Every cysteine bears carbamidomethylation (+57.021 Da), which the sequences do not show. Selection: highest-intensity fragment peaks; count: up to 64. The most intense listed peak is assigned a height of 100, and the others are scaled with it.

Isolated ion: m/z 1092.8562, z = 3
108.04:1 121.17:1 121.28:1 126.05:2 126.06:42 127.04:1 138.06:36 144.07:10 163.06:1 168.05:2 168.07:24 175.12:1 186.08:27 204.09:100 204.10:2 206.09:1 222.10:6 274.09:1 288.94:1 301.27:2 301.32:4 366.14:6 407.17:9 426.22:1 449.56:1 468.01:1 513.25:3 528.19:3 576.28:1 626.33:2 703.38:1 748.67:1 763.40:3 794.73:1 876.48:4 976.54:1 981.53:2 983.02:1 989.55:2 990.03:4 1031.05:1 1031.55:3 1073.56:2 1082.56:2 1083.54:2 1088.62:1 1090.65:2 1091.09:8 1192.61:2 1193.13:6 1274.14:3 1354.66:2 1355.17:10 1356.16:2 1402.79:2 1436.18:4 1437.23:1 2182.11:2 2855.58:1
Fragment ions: 175.12 -> y1 +R, 426.22 -> y3 +HN, 513.25 -> y4 +S, 626.33 -> y5 +L, 763.40 -> y6 +H, 876.48 -> y7 +L, 1088.62 -> y9 +LV, 1402.79 -> y12 +SNL, 576.28 -> b5, 138.06 -> HexNAc fragment oxonium, 144.07 -> HexNAc fragment oxonium, 168.07 -> HexNAc-2H2O oxonium, 186.08 -> HexNAc-H2O oxonium, 204.09 -> HexNAc oxonium, 366.14 -> HexHexNAc oxonium, 528.19 -> Hex2HexNAc oxonium, 989.55 -> Y0^2+, 1091.09 -> Y1^2+, 1192.61 -> Y2^2+, 1354.66 -> Y4^2+
Potential peptides:
1. NSFN(HexNAc4Hex3)ISNLLVLHLSHNR - 90%
PTMs: an N-glycan of composition HexNAc4Hex3 on N4 | Calculated mass: 3275.5304 Da | Precursor mass error: +5.0 ppm | Matched intensity: 64% | Bonds covered: 8 of 16 | Source protein: Prolargin (PRELP, P51888) | Location: 286-302 | Observed mass: 3275.547 Da

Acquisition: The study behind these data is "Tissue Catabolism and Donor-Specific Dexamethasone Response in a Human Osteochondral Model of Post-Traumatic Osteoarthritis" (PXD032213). In terms of species, the sample is from Homo sapiens. Sample details: material: articular cartilage; clinical group: normal (Collins grade 0-1); treatment: no treatment; time: 21 days culture; medium: low-glucose phenol red-free DMEM. Enzymatic digestion was performed using trypsin. Instrument = Q Exactive HF-X; fragmentation = HCD.